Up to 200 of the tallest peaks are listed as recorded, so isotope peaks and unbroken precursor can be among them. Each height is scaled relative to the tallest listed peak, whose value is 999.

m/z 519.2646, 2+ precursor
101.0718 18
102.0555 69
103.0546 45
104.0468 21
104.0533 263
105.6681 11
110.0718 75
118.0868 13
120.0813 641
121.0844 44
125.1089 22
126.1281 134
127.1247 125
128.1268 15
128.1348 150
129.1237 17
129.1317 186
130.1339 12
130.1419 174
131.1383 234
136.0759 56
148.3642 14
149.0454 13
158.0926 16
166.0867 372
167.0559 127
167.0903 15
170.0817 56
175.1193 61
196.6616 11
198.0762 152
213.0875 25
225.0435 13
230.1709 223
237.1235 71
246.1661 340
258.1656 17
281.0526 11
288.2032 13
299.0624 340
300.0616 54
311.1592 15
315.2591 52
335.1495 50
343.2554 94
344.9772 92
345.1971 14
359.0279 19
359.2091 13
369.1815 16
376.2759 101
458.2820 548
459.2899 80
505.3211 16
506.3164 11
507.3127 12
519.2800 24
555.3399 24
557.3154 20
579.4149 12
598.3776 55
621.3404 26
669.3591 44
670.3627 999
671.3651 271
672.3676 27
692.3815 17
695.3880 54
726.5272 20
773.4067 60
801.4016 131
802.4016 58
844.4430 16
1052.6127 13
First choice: (+229.16)-LDPDMAF
Confidence: high, 98%
Modified residues: a TMT 6/10/11-plex tag on the N-terminus
Chemical formula: C44[13C]4H73N8[15N]O14S
Precursor error: +4.3 ppm
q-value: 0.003
Species: Homo sapiens
Stretches of unproven order: none
Annotation: 104.0533 imm(M), 120.0813 imm(F), 121.0844 imm(F) 13C, 126.1281 reporter ion, 127.1247 reporter ion, 128.1268 reporter ion, 128.1348 reporter ion, 129.1317 reporter ion, 130.1339 reporter ion, 130.1419 reporter ion, 131.1383 reporter ion, 166.0867 y1, 167.0903 y1 13C, 213.0875 internal DP, 230.1709 whole tag, 237.1235 y2, 315.2591 a1, 343.2554 b1, 458.2820 b2, 459.2899 b2 13C, 555.3399 b3, 670.3627 b4, 671.3651 b4 13C, 672.3676 b4 13C2, 773.4067 a5, 801.4016 b5, 802.4016 b5 13C

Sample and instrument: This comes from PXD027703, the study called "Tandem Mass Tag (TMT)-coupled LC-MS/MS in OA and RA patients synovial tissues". organism=Homo sapiens. Sample details: run type: fraction series; material: synovial tissue; mixed groups: rheumatoid arthritis pools and osteoarthritis pools; extract: high pH reversed-phase peptide fraction. The proteins underwent trypsin digestion. Fragmentation by HCD; spectra measured on Q Exactive.